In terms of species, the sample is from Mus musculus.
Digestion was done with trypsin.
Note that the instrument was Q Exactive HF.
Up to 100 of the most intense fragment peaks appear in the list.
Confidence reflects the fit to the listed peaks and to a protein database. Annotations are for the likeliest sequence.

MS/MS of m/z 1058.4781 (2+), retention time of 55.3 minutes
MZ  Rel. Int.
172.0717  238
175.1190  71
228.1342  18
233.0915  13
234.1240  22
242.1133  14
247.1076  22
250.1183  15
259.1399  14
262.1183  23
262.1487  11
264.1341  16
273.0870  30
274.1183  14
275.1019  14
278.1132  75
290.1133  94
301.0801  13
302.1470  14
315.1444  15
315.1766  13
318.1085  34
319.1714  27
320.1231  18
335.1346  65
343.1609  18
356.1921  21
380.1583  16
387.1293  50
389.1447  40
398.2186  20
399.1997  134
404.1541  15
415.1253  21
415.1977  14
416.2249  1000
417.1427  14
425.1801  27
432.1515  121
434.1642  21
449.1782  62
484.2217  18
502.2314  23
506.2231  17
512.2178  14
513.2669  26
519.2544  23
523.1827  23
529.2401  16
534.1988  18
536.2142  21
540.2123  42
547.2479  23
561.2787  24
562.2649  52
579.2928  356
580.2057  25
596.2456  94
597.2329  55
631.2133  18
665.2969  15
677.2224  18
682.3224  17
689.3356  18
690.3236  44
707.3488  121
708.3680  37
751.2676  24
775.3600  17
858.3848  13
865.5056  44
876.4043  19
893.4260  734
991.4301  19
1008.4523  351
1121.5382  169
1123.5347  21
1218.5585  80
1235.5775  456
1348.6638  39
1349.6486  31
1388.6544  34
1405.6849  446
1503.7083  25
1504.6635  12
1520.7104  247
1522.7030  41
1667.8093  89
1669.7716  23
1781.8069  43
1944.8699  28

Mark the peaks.
b1 172.0717, y1 175.1190, LN internal 228.1342, NF-CO internal 234.1240, PGS internal 242.1133, YN-CO internal 250.1183, NF internal 262.1183, y2 262.1487, YN internal 278.1132, y3-NH3 302.1470, WQ internal 315.1444, b2-NH3 318.1085, y3 319.1714, FDG internal 320.1231, b2 335.1346, NLD internal 343.1609, y4-H2O 398.2186, y4-NH3 399.1997, LDW internal 415.1977, y4 416.2249, YNF internal 425.1801, b3-NH3 432.1515, NFDG internal 434.1642, b3 449.1782, NLDW internal 529.2401, YNFD internal 540.2123, y5-NH3 562.2649, y5 579.2928, b4 596.2456, y6-H2O 689.3356, y6-NH3 690.3236, y6 707.3488, b6-NH3 751.2676, y7-NH3 876.4043, y7 893.4260, y8-NH3 991.4301, y8 1008.4523, y9 1121.5382, y10-NH3 1218.5585, y10 1235.5775, y11 1348.6638, y12-NH3 1388.6544, y12 1405.6849, y13 1520.7104, y16 1944.8699

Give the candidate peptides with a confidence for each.
(+43.01)-QYNFDGLNLDWQYPGSR (fairly confident)

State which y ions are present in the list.
y1, y2, y3, y4, y5, y6, y7, y8, y9, y10, y11, y12, y13 and y16.